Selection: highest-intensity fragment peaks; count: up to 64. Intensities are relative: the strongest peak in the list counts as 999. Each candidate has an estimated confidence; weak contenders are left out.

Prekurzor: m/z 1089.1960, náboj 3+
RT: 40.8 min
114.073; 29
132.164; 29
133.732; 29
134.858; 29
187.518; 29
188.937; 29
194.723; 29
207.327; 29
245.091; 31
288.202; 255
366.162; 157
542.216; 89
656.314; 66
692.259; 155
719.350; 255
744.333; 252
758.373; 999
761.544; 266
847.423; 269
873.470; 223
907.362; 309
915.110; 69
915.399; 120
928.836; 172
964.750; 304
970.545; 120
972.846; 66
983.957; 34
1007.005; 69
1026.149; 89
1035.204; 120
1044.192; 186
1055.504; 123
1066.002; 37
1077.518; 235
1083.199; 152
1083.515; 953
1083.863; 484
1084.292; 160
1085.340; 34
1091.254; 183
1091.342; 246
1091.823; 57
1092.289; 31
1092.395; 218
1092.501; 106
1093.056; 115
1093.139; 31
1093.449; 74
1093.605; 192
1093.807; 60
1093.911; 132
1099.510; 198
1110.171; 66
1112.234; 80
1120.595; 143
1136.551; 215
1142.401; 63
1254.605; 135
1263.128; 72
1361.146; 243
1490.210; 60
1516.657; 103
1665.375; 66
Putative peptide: HTGTASTSTLLSYHDSPTYQFVIPNGSDIR
Confidence in the match: 0.60
Alternative assignments: -
Interpreted peaks: 288.202 [y2], 758.373 [y7], 847.423 [y15(2+)], 970.545 [y9], 1066.002 [b20-H2O(2+)], 1083.199 [p-H2O(3+)], 1083.515 [p-NH3(3+)], 1254.605 [b23(2+)]

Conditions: In terms of species, the sample is from Mycobacterium phage Bxb1. The sample: material: purified phage particles; extract: SDS lysate, S-trap tryptic digest. The digest was prepared with trypsin. Which instrument? timsTOF Pro 2.